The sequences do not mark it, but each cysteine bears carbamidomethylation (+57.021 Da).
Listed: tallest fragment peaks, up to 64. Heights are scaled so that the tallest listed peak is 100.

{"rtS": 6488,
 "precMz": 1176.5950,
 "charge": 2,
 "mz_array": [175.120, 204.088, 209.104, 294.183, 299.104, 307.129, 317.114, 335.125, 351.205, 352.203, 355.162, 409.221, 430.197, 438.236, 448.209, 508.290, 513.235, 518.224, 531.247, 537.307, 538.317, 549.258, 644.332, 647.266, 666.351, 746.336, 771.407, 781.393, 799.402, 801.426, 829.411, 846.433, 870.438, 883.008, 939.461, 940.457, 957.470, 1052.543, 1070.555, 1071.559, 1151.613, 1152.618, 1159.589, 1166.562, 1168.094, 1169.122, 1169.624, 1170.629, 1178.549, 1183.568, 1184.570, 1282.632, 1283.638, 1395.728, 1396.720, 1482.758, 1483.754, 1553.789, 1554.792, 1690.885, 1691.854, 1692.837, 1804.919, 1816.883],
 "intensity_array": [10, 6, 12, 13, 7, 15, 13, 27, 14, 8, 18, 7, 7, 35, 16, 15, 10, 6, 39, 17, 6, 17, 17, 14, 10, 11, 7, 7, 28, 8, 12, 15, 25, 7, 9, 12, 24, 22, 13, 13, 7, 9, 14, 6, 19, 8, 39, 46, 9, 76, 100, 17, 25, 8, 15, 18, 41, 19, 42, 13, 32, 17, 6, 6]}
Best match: [Acetyl]-EYLTLHASLVPEQYEVSGFK (confidence 0.85)
PTMs: acetylation on the N-terminus
Calculated monoisotopic mass: 2351.1685 Da
Precursor mass error: +2.9 ppm
Bond coverage: 15 of 19
Source protein: Carboxylic ester hydrolase (A0A8R2AJI1)
Location: 327-346
Measured neutral mass: 2351.175 Da
Labelled peaks:
y2: 294.183
y3: 351.205
y4: 438.236
y5: 537.307
y6: 666.351
y7: 829.411
y10: 1183.568
y11: 1282.632
y13: 1482.758
y14: 1553.789
b2: 335.125
b3: 448.209
b4: 549.258
b6: 799.402
b7: 870.438
b8: 957.470
b9: 1070.555
b10: 1169.624
b12: 1395.728
b2-H2O: 317.114
b3-H2O: 430.197
b4-H2O: 531.247
b5-H2O: 644.332
b6-H2O: 781.393
b8-H2O: 939.461
b9-H2O: 1052.543
b10-H2O: 1151.613
a2: 307.129
a6: 771.407
internal HA: 209.104
internal PEQ: 355.162
internal LHAS: 409.221
internal PEQY: 518.224
internal PEQYE: 647.266
internal PEQYEV: 746.336
b9 iso1: 1071.559
b10-H2O iso1: 1152.618
b10 iso1: 1170.629
y10 iso1: 1184.570
y11 iso1: 1283.638

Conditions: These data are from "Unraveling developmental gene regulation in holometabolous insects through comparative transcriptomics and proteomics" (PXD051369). The material is from Bombyx mori. Experimental condition: material: whole animal; time: pupa, day 3 post-pupation; stage: pupa. Proteins were cut into peptides with trypsin. Instrument: Orbitrap Exploris 480; fragmentation: HCD.